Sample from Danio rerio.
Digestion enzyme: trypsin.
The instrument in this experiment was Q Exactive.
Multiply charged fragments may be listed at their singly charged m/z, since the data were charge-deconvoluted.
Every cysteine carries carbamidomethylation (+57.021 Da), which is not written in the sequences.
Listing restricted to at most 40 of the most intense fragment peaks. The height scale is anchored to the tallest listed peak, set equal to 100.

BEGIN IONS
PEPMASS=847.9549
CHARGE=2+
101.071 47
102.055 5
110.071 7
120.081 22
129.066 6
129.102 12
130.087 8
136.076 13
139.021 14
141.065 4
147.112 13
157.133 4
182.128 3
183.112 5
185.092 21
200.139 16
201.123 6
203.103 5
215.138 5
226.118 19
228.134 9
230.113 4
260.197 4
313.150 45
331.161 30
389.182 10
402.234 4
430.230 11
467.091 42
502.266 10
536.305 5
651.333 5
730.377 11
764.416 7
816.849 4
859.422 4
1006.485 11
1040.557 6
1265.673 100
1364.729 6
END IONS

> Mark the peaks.
m/z 147.112: y1
m/z 260.197: y2
m/z 536.305: y4
m/z 651.333: y5
m/z 764.416: y6
m/z 1040.557: y8
m/z 1265.673: y10
m/z 1364.729: y11
m/z 203.103: b2
m/z 331.161: b3
m/z 430.230: b4
m/z 129.102: y1-H2O
m/z 130.087: y1-NH3
m/z 185.092: b2-H2O
m/z 313.150: b3-H2O
m/z 402.234: a4
m/z 200.139: internal QV-CO
m/z 226.118: internal PQ
m/z 228.134: internal QV
m/z 230.113: internal TQ
m/z 389.182: internal PQY
m/z 502.266: internal PQYI
m/z 730.377: internal PQYILD
m/z 101.071: Q immonium
m/z 102.055: E immonium
m/z 120.081: F immonium
m/z 136.076: Y immonium

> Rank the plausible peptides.
TTQVPQYILDEFIK
Est. probability: 99%